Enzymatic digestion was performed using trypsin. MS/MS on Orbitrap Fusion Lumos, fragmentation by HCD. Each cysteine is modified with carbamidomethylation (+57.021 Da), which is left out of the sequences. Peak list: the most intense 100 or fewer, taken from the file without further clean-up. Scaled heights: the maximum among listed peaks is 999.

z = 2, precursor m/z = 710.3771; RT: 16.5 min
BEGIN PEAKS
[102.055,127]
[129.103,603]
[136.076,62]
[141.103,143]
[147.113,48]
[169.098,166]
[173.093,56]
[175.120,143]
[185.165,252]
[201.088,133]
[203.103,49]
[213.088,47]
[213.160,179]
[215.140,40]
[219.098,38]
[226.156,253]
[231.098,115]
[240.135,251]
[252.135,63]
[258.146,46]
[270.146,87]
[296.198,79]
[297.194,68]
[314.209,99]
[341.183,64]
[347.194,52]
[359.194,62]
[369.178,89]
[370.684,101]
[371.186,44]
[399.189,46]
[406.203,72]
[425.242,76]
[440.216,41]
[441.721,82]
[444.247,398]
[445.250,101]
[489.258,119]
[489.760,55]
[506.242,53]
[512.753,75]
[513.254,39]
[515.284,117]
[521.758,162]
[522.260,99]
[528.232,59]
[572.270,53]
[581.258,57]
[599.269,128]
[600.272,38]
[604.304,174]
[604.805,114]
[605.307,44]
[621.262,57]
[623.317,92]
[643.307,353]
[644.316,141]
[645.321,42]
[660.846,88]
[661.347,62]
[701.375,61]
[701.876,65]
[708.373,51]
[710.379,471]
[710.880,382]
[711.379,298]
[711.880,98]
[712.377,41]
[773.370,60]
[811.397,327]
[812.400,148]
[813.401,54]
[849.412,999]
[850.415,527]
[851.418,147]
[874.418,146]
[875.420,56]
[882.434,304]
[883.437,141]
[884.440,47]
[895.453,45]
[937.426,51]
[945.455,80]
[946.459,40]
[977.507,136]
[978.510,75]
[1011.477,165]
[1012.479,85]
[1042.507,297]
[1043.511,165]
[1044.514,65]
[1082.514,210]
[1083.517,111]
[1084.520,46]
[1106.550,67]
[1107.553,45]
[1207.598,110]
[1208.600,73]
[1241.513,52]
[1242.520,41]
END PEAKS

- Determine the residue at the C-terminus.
  Arginine (R)

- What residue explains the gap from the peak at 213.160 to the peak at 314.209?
  The residue mass of threonine (T) is 101.048, which matches the gap of 101.049.

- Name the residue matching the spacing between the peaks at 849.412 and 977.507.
  The gap is 128.095, which matches lysine (K), residue mass 128.095.

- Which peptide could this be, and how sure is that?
  VLTEKPEGYVER 99%

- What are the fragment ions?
  175.120 is y1; 623.317 is y5; 849.412 is y7; 977.507 is y8; 489.258 is y8(2+); 1106.550 is y9; 1207.598 is y10; 604.304 is y10(2+); 660.846 is y11(2+); 213.160 is b2; 314.209 is b3; 296.198 is b3-H2O; 425.242 is b4-H2O; 185.165 is a2; 701.375 is prec-H2O(2+); 710.379 is prec(2+); 341.183 is internal-TEK-H2O; 359.194 is internal-TEK; 102.055 is E immonium; 136.076 is Y immonium; 489.760 is y8(2+) iso1; 604.805 is y10(2+) iso1; 605.307 is y10(2+) iso2; 661.347 is y11(2+) iso1; 701.876 is prec-H2O(2+) iso1; 710.880 is prec(2+) iso1; 711.379 is prec(2+) iso2; 711.880 is prec(2+) iso3; 850.415 is y7 iso1; 851.418 is y7 iso2; 978.510 is y8 iso1; 1107.553 is y9 iso1; 1208.600 is y10 iso1

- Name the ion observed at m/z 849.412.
  The peak at m/z 849.412 is assigned to y7, which represents the last 7 residues (PEGYVER), charge 1+.